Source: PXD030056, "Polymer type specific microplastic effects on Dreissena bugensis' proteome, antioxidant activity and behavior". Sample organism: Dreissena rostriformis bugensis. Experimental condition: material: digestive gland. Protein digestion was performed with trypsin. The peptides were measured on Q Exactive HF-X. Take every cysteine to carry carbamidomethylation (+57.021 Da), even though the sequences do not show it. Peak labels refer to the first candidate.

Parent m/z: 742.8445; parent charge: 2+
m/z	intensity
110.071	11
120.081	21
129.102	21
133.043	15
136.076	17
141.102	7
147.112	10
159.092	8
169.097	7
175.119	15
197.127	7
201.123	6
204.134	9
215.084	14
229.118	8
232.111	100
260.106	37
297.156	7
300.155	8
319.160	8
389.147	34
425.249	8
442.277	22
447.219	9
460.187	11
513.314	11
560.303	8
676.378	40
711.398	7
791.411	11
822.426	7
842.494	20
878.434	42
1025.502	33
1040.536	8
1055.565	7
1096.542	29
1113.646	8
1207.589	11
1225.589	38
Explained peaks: y1 +R at 175.12; y4 +PLG at 442.28; y5 +A at 513.31; y6 +Y at 676.38; y7 +D at 791.41; y8 +S at 878.43; y9 +F at 1025.50; y10 +A at 1096.54; y11 +E at 1225.59; b2 +CV at 260.11; b3 +E at 389.15; b4 +A at 460.19; y4-NH3 at 425.25; a1 at 133.04; a2 at 232.11; internal-AP-CO at 141.10; internal-AP at 169.10; internal-VE-CO at 201.12; internal-VE at 229.12; internal-VEA at 300.16; imm F at 120.08; imm Y at 136.08
Peptide matches: {"CVEAFSDYAPLGR": "firm, 99%"}
Mass error: -1.4 ppm | Cleavages seen: 9 of 12 | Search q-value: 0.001 | Precursor neutral mass: 1483.674 Da | Residues the ladder does not order: C1-V2, P10-G12